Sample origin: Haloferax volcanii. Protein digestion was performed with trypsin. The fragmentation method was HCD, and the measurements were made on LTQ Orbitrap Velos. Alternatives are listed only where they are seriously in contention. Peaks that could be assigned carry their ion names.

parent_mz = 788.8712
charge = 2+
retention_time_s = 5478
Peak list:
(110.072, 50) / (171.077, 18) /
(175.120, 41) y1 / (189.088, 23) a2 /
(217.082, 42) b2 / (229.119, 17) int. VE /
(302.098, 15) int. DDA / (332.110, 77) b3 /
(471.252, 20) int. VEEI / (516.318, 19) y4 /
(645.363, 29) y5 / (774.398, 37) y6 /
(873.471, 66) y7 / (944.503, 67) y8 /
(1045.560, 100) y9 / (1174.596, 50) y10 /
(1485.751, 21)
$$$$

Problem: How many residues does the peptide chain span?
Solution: Its length is 14 residues.

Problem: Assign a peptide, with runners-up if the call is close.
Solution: TDDAETAVEEIVER
Conf.: confident

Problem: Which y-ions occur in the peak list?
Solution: y1, y4, y5, y6, y7, y8, y9 and y10.

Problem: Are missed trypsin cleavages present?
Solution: Zero.